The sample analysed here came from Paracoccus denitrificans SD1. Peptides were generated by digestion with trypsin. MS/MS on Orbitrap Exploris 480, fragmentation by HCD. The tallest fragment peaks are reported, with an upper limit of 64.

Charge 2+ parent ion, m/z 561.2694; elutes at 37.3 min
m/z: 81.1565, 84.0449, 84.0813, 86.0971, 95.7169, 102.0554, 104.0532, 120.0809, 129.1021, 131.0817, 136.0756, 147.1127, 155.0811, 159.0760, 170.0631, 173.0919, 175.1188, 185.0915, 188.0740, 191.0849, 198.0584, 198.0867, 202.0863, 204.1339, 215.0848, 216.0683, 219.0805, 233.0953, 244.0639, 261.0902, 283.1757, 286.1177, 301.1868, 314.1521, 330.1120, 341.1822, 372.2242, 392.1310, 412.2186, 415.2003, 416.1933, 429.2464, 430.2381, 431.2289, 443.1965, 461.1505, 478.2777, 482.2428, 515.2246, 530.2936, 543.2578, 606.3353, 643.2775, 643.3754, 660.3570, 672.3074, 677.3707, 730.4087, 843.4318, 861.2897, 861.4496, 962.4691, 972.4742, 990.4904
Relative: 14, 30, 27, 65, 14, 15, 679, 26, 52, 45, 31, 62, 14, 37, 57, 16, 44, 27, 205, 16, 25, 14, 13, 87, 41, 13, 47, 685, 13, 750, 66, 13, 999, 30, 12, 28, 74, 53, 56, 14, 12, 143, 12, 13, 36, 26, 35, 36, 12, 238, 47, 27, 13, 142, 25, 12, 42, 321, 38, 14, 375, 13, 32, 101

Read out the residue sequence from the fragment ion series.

From precursor m/z 561.2694 and charge 2+, the neutral mass comes to 1120.524 Da.

y-ion series, C-terminus onward, starting at 19.018 (water plus a proton):
y1 147.1127: +128.0949 = K
y2 204.1339: +57.0212 = G
y3 301.1868: +97.0529 = P
y4 372.2242: +71.0374 = A
y5 429.2464: +57.0222 = G
y6 530.2936: +101.0472 = T
y7 643.3754: +113.0818 = L/I
y8 730.4087: +87.0333 = S
y9 861.4496: +131.0409 = M
y10 990.4904: +129.0408 = E
Remainder from the last y ion to MH+: 131.04 = M

b ions read from the N-terminal end; the starting point is a proton (1.007):
b2 261.0902: +260.0829 = possibly E + M
b3 392.1310: +131.0408 = M

The matching sequence is MEMSLTGAPGK, which has a calculated mass of 1120.526 Da. The ladders do not distinguish L from I.

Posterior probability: 0.99
Marked peaks:
84.0449,imm(E-H2O)
84.0813,imm(K-NH3)
86.0971,imm(L/I)
102.0554,imm(E)
104.0532,imm(M)
129.1021,y1-H2O
131.0817,internal TG-CO
147.1127,y1
155.0811,internal PG
159.0760,internal TG
191.0849,internal MS-CO
204.1339,y2
219.0805,internal MS
233.0953,a2
261.0902,b2
283.1757,y3-H2O
301.1868,y3
372.2242,y4
392.1310,b3
412.2186,y5-NH3
429.2464,y5
431.2289,y9++
461.1505,b4-H2O
530.2936,y6
643.3754,y7
730.4087,y8
843.4318,y9-H2O
861.4496,y9
972.4742,y10-H2O
990.4904,y10